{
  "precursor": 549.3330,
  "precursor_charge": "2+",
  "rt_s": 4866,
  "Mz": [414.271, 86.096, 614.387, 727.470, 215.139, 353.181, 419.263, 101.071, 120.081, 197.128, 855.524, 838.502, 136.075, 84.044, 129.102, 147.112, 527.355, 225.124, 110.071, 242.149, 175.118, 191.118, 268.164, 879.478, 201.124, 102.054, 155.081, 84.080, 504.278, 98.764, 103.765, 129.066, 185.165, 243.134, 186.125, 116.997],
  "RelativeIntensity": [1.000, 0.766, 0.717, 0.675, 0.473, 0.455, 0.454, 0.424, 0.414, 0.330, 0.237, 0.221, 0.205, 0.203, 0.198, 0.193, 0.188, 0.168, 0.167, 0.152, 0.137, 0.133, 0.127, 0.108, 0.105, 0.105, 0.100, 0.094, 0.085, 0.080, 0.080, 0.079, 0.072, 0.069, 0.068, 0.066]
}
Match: ELQLSLPGIK 99%
Modifications: none; Molecular formula: C50H88N12O15; Theoretical neutral mass: 1096.6492 Da; Mass error: +2.0 ppm; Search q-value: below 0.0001; Source protein: Heavy metal translocating P-type ATPase subfamily protein (TGME49_201150, S8F6K7); Position in protein: 476-485; Organism: Toxoplasma gondii; Stretches of unproven order: E1-L2, P7-I9
Interpreted peaks: imm(E-H2O) = 84.04, imm(K-NH3) = 84.08, imm(L/I) = 86.10, imm(Q) = 101.07, a1 = 102.05, y1-H2O = 129.10, y1 = 147.11, internal PG = 155.08, internal LS = 201.12, a2 = 215.14, b2-H2O = 225.12, internal LQ = 242.15, b2 = 243.13, internal LPG = 268.16, b3-H2O = 353.18, y4 = 414.27, y8-H2O++ = 419.26, y5 = 527.36, y6 = 614.39, y7 = 727.47, y8-NH3 = 838.50, y8 = 855.52

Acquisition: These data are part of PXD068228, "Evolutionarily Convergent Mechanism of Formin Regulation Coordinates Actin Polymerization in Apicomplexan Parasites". Source organism: Toxoplasma gondii ME49. Recorded for this sample: strain: ME49; extract: in-gel tryptic digest. The protease here was trypsin. Instrument for these spectra: Orbitrap Eclipse.